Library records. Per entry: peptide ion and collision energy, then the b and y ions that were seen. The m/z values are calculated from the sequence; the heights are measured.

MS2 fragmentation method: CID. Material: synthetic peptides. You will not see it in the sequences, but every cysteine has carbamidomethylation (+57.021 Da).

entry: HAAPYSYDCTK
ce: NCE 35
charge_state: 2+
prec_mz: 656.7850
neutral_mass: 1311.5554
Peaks
209.103 (22) (b2)
248.160 (1) (y2)
280.140 (14) (b3)
314.148 (1) (b6^2)
343.644 (1) (y5^2)
377.193 (1) (b4)
387.160 (1) (y6^2)
395.680 (1) (b7^2)
408.191 (22) (y3)
453.193 (1) (b8^2)
468.692 (1) (y7^2)
517.218 (5) (y8^2)
523.218 (4) (y4)
533.208 (1) (b9^2)
540.257 (3) (b5)
552.737 (2) (y9^2)
583.732 (1) (b10^2)
627.289 (4) (b6)
686.281 (3) (y5)
773.313 (4) (y6)
790.352 (4) (b7)
905.379 (19) (b8)
936.377 (3) (y7)
1033.430 (100) (y8)
1065.409 (3) (b9)
1104.467 (75) (y9)
1166.457 (3) (b10)
1175.504 (18) (y10)

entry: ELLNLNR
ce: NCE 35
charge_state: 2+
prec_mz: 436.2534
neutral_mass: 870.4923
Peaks
175.119 (16) (y1)
243.134 (18) (b2)
289.162 (100) (y2)
315.190 (56) (y5^2)
356.218 (9) (b3)
371.732 (3) (y6^2)
402.246 (88) (y3)
470.261 (4) (b4)
516.289 (100) (y4)
583.345 (6) (b5)
629.373 (49) (y5)
697.388 (1) (b6)
742.457 (1) (y6)

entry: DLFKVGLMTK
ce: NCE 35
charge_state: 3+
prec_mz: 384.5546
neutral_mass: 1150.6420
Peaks
124.584 (1) (y2^2)
147.113 (1) (y1)
190.104 (1) (y3^2)
229.118 (11) (b2)
246.646 (1) (y4^2)
248.160 (1) (y2)
252.644 (1) (b4^2)
275.157 (1) (y5^2)
302.179 (1) (b5^2)
324.691 (1) (y6^2)
330.689 (1) (b6^2)
376.187 (2) (b3)
379.201 (2) (y3)
387.231 (1) (b7^2)
388.739 (2) (y7^2)
452.752 (1) (b8^2)
462.273 (100) (y8^2)
492.285 (1) (y4)
503.276 (1) (b9^2)
504.282 (1) (b4)
518.815 (1) (y9^2)
549.307 (1) (y5)
603.350 (1) (b5)
648.375 (1) (y6)
660.372 (1) (b6)
773.456 (1) (b7)
776.470 (1) (y7)
904.496 (1) (b8)

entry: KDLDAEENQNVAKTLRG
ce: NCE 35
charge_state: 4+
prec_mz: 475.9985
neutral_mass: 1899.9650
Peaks
173.116 (3) (y3^2)
179.110 (1) (b3^2)
192.127 (1) (y5^3)
215.806 (1) (y6^3)
232.140 (2) (y2)
236.624 (1) (b4^2)
244.129 (6) (b2)
272.142 (8) (b5^2)
287.687 (6) (y5^2)
323.206 (15) (y6^2)
329.530 (2) (y9^3)
336.664 (38) (b6^2)
345.224 (4) (y3)
357.213 (14) (b3)
367.544 (28) (y10^3)
372.740 (5) (y7^2)
401.185 (25) (b7^2)
410.558 (53) (y11^3)
429.761 (30) (y8^2)
446.272 (10) (y4)
453.572 (10) (y12^3)
458.206 (32) (b8^2)
472.240 (1) (b4)
477.251 (1) (y13^3)
485.907 (2) (b13^3)
493.791 (43) (y9^2)
515.594 (3) (y14^3)
522.236 (8) (b9^2)
543.277 (74) (b5)
550.812 (100) (y10^2)
553.288 (3) (y15^3)
557.285 (3) (b15^3)
574.367 (2) (y5)
579.257 (6) (b10^2)
591.631 (9) (y16^3)
609.318 (4) (b16^3)
615.333 (98) (y11^2)
628.791 (5) (b11^2)
645.404 (3) (y6)
664.310 (5) (b12^2)
672.320 (52) (b6)
679.855 (12) (y12^2)
715.373 (2) (y13^2)
728.357 (1) (b13^2)
744.473 (1) (y7)
772.887 (1) (y14^2)
801.362 (5) (b7)
829.429 (1) (y15^2)
835.423 (1) (b15^2)
858.516 (1) (y8)
913.474 (1) (b16^2)
915.405 (1) (b8)